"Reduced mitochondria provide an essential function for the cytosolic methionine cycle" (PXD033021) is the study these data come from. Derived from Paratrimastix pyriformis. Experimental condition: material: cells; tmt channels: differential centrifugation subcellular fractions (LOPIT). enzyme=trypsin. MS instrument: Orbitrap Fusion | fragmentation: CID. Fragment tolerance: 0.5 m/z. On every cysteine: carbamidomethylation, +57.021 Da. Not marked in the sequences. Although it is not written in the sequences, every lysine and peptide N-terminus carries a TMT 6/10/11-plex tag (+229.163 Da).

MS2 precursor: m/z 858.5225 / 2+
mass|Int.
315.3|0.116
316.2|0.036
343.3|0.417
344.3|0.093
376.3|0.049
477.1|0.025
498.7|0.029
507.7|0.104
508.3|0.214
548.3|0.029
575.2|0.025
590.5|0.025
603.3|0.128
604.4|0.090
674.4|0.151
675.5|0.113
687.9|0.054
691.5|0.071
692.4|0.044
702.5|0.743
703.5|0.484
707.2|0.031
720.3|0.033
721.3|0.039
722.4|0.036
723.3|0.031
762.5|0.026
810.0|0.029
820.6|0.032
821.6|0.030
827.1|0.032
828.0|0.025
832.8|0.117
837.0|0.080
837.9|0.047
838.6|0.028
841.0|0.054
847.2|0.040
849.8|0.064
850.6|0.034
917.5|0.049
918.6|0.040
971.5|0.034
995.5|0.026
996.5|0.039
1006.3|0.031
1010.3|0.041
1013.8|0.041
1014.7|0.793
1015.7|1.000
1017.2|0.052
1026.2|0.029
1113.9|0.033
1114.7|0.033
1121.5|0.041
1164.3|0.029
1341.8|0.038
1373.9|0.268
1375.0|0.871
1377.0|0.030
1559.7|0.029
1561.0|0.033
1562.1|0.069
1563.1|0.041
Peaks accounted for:
376.3  y1
590.5  y3
691.5  y4
820.6  y5
917.5  y6
1014.7  y7
507.7  y7^2
1373.9  y10
343.3  b1
603.3  b3
702.5  b4
315.3  a1
674.4  y4-17 or a4
Candidate: LPYVPPETTIK
Probability: 99%
Other contenders: none
Molecular formula: C76[13C]8H136N14[15N]2O21
Mass error: +1.7 ppm
Intensity explained: 39%
Cleavages seen: 8 of 10
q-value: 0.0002
Measured neutral mass: 1715.030 Da